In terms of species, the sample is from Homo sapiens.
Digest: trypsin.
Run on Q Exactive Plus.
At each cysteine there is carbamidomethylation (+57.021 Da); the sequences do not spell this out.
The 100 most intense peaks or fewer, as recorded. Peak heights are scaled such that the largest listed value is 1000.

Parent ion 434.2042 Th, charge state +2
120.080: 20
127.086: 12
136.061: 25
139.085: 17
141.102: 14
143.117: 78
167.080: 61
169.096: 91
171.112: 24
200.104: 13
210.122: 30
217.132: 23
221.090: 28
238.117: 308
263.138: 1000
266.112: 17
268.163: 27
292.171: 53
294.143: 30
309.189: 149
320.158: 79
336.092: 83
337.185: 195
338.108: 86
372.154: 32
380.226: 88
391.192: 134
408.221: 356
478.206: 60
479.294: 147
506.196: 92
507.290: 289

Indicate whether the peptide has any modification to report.
Yes. What should be reported: phosphorylation on S3.

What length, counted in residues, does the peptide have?
Residues: 8.

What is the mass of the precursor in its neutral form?
First m/z − 1.00728, then × 2: 866.394 Da.

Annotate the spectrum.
[(263.14, "y2"), (408.22, "b5-98"), (507.29, "b6-98"), (337.19, "b4-98"), (506.20, "b5"), (169.10, "internal-PA"), (338.11, "b3"), (143.12, "a2"), (478.21, "a5"), (268.16, "internal-PAV"), (171.11, "b2"), (120.08, "imm F"), (141.10, "internal-PA-28")]

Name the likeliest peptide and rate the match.
AVS(ph)PAVPF
Probability: 0.99
Alternative assignments: none in contention